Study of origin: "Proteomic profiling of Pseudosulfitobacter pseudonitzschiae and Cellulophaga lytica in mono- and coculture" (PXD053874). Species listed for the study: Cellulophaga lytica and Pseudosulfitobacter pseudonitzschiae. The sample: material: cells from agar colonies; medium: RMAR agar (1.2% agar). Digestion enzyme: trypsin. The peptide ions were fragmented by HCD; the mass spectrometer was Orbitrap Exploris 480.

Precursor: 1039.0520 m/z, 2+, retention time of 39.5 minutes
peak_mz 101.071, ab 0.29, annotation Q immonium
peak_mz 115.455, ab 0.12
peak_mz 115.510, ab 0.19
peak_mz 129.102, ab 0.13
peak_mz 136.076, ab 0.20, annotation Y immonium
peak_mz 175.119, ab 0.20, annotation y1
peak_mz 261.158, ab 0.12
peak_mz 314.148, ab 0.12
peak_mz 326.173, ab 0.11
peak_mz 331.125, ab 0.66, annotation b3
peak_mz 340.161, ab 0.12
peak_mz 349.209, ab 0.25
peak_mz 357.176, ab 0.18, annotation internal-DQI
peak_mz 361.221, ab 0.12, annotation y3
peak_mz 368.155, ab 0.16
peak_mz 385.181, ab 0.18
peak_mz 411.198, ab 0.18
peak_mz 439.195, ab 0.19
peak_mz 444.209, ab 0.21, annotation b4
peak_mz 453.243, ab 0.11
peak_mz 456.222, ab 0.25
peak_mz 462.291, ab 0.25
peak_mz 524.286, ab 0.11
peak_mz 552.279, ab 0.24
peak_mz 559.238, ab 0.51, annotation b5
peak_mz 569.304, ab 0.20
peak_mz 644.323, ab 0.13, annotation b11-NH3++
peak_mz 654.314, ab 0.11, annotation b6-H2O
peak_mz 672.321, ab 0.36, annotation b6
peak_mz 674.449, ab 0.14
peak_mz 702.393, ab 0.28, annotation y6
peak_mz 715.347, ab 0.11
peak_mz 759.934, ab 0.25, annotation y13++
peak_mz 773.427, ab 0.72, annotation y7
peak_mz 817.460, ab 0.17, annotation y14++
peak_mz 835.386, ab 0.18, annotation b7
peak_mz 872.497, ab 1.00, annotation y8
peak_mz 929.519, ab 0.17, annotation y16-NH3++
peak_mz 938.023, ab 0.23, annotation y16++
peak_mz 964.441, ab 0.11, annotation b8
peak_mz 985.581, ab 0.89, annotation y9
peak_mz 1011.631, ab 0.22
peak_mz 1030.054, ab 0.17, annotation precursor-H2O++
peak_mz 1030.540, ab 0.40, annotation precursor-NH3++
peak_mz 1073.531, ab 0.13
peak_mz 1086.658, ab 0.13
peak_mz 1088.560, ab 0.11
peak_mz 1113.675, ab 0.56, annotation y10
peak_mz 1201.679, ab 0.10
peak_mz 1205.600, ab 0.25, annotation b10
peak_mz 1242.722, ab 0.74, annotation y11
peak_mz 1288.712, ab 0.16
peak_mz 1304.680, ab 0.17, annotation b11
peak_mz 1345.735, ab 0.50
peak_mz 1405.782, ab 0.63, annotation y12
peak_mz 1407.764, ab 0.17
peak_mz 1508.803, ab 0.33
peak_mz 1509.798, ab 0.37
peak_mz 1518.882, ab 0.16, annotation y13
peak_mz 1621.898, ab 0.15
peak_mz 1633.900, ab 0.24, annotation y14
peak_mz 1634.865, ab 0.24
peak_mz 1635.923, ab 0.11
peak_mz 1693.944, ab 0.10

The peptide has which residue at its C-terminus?
Residue: arginine (R).

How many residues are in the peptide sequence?
18 residues in total.

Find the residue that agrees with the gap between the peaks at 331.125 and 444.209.
Subtraction gives 113.084, which matches the residue mass of leucine or isoleucine (L/I) (113.084).

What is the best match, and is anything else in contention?
SDQIDLYEKIVANNLSVR
Chance of being right: 0.99
Alternatives: -

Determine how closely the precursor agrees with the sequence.
Since the calculated m/z is 1039.0498, the error works out to +2.1 ppm.

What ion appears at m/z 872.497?
You are looking at y8 at m/z 872.497, which corresponds to the last 8 residues (VANNLSVR), charge 1+.